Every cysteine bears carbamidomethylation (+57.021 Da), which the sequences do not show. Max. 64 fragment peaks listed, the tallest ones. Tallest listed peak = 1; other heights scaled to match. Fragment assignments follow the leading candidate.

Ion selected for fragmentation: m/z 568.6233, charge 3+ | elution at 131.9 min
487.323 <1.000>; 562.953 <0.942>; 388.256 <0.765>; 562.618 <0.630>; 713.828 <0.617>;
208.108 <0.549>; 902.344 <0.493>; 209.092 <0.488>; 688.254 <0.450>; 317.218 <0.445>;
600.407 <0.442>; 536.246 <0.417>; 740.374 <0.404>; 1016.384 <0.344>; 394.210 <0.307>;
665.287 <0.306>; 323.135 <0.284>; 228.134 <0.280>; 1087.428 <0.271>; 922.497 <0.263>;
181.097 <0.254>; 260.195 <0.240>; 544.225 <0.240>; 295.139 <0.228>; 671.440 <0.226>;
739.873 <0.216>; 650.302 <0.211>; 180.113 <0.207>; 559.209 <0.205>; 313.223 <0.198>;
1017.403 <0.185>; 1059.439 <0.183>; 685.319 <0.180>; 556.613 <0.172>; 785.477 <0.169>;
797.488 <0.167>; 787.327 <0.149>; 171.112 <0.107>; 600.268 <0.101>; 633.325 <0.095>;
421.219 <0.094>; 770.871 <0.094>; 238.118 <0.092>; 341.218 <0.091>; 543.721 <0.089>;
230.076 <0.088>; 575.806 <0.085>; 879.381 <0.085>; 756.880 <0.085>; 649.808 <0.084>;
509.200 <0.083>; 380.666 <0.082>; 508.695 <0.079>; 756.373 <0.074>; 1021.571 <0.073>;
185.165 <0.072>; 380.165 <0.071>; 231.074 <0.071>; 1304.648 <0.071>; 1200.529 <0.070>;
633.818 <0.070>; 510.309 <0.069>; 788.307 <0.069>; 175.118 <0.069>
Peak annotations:
171.112: int(VA)
208.108: b2-H2O
209.092: b2-NH3
228.134: int(VAG)
260.195: y2
317.218: y3
323.135: b4-NH3
341.218: int(LVAG)
388.256: y4
421.219: b5-H2O
487.323: y5
536.246: b6-H2O
562.618: p-H2O(3+)
562.953: p-NH3(3+)
575.806: y11(2+)
600.407: y6
633.325: y12(2+)
665.287: b7-H2O
671.440: y7
739.873: y15(2+)
785.477: y8
902.344: b9-NH3
922.497: y9
1016.384: b10-NH3
1021.571: y10
1087.428: b11-NH3
1200.529: b12-NH3
Suggested sequence: QPGGVDEVDNALVAGIK and a sodium ion in place of a proton (+21.982 Da), position not fixed by the fragments (0.90)

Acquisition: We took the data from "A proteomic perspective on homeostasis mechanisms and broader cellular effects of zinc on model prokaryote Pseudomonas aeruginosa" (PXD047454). Taxonomy: Pseudomonas aeruginosa PAO1. Conditions of this sample: material: cells; medium: M9 minimal medium; time: 16 h (mid-log phase). Proteins were digested with trypsin. Spectra from Q Exactive.